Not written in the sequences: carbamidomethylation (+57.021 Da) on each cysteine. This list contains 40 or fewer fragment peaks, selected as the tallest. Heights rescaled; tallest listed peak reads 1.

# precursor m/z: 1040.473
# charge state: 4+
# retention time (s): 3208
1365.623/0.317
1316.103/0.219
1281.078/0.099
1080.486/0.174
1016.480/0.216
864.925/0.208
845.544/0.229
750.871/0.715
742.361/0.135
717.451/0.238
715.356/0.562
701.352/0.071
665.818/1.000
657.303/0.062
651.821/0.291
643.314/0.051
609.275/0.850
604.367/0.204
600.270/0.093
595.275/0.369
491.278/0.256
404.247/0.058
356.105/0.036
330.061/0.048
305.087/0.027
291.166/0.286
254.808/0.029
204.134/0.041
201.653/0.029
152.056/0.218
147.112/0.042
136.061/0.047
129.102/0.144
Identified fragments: 129.102 is y1-H2O, 147.112 is y1, 204.134 is y2, 291.166 is y3, 305.087 is b3, 404.247 is y4, 491.278 is y5, 600.270 is b12-H2O++, 604.367 is y6, 609.275 is b12++, 657.303 is b13-NH3++, 665.818 is b13++, 715.356 is b14++, 717.451 is y7, 742.361 is b15-NH3++, 750.871 is b15++, 845.544 is y8, 864.925 is b17++, 1080.486 is b11, 1281.078 is y23-H3PO4++
Best match: CGSGPVHISGQHLVAVEEDAES(+79.97)EDEEEEDVKLLSISGK (0.90)
PTMs: phosphorylation on S22; Intensity explained: 74%; Backbone bonds with an ion: 15 of 37; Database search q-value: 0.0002; Protein's organism: Homo sapiens; Observed mass: 4157.863 Da; Residues whose order the peaks leave open: C1-S3, G4-Q11, V16-E17, E18-V30

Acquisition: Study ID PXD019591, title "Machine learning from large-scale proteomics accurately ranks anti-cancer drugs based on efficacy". Sample source (organism): Homo sapiens. Sample details: material: cancer cell line. Digestion: trypsin. Which instrument? Q Exactive Plus.